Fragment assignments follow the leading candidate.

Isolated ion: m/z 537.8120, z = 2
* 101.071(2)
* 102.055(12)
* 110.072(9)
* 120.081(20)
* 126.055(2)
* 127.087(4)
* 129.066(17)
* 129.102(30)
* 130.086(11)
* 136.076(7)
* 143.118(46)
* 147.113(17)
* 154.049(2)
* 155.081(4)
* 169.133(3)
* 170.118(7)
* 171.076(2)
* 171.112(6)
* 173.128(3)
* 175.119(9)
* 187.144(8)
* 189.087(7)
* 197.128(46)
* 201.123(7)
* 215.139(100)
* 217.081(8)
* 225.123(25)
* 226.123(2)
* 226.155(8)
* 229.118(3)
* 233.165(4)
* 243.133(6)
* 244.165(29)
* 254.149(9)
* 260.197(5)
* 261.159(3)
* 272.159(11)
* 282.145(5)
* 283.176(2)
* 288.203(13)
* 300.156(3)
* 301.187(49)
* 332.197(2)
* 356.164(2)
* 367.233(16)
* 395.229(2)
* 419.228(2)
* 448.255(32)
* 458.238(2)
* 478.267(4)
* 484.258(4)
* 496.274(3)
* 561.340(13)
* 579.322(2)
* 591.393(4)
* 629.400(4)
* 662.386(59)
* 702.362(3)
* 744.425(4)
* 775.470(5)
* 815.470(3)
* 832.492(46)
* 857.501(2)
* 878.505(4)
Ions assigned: a1 = 102.06, F immonium = 120.08, int GP-CO = 127.09, y1-H2O = 129.10, y1-NH3 = 130.09, int IG-CO = 143.12, y1 = 147.11, int GP = 155.08, int IG = 171.11, a2 = 215.14, b2-H2O = 225.12, y2-H2O = 226.16, int LF-CO = 233.17, b2 = 243.13, y2 = 244.17, int LF = 261.16, a3 = 272.16, b3-H2O = 282.15, y3-H2O = 283.18, b3 = 300.16, y3 = 301.19, b4-H2O = 395.23, int TLFG = 419.23, y4 = 448.26, b5-H2O = 496.27, y5 = 561.34, y6 = 662.39, y7 = 775.47, y8-NH3 = 815.47, y8 = 832.49
Possible identities:
* EIGITLFGPK, probability 99%
PTMs: none | Chemical formula: C51H83N11O14 | Error: -2.5 ppm | Backbone bonds with an ion: 8 of 9 | Protein: Ankyrin repeat and SAM domain-containing protein 3 (ANKS3, Q6ZW76) | Residues: 466-475 | Organism: Homo sapiens

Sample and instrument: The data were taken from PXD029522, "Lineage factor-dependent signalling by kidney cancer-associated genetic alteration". Organism(s): Homo sapiens. Conditions of this sample: material: cells; health: clear cell renal cell carcinoma; treatment: anti-HIF2A pull-down. Digestion: trypsin. The instrument was Q Exactive, and the fragmentation method was HCD.